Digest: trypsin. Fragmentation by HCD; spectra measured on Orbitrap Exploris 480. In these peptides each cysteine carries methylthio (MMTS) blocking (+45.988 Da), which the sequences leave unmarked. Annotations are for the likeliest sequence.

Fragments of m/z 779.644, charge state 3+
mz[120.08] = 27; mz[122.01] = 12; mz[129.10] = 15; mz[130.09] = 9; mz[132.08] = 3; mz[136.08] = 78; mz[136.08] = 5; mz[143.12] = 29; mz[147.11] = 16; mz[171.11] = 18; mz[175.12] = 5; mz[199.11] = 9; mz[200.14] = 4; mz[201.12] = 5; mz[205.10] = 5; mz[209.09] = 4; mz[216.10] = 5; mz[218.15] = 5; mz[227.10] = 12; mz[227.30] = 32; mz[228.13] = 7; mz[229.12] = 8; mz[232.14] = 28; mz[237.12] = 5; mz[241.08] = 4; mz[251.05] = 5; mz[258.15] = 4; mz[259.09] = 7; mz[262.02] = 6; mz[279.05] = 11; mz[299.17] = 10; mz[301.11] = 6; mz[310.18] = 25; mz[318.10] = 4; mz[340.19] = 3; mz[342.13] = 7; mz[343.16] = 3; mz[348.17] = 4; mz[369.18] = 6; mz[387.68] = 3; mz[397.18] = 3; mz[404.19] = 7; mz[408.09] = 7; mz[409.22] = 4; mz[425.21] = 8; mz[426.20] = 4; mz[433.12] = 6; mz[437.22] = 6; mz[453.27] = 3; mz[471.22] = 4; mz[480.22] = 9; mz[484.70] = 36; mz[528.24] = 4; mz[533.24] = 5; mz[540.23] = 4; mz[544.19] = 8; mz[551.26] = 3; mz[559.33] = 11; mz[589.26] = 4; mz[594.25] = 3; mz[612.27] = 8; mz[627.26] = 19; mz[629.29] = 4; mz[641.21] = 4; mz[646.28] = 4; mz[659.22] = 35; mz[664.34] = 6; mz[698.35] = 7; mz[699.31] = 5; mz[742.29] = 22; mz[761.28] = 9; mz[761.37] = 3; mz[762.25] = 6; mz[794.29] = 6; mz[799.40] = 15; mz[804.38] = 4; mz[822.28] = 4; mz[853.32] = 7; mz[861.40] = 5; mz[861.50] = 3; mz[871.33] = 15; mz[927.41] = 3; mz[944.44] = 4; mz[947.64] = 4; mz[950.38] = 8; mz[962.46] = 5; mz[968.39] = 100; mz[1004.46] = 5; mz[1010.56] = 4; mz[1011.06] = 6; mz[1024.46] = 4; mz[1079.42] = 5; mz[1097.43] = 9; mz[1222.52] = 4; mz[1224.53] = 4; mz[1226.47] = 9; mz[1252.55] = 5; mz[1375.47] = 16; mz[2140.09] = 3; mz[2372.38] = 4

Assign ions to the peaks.
147.11 (y1 +K), 310.18 (y2 +Y), 425.21 (y3 +D), 540.23 (y4 +D), 627.26 (y5 +S), 742.29 (y6 +D), 871.33 (y7 +E), 968.39 (y8 +P), 484.70 (y8^2), 1097.43 (y9 +E), 1226.47 (y10 +E), 1375.47 (y11 +C), 171.11 (b2 +AV), 299.17 (b3 +Q), 471.22 (b5 +GD), 698.35 (b7 +LN), 799.40 (b8 +T), 962.46 (b9 +Y), 129.10 (y1-18), 130.09 (y1-17), 853.32 (y7-18), 950.38 (y8-18), 1079.42 (y9-18), 143.12 (a2), 199.11 (internal EP-28), 200.14 (internal VQ-28), 201.12 (internal DL-28), 209.09 (internal EP-18), 216.10 (internal NT), 227.10 (internal EP), 228.13 (internal VQ), 229.12 (internal DL), 241.08 (internal EE-18), 251.05 (internal CE-28), 259.09 (internal EE), 279.05 (internal CE), 301.11 (internal QGD), 318.10 (internal DSD), 342.13 (internal PED), 343.16 (internal DLN), 408.09 (internal CEE), 433.12 (internal DSDD), 544.19 (internal PEDSD), 659.22 (internal PEDSDD), 136.08 (immonium Y)

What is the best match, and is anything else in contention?
AVQGDLNTYCEEPEDSDDYK
How sure: 99%

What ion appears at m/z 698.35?
It is b7 at m/z 698.35: the first 7 residues (AVQGDLN), charge 1+.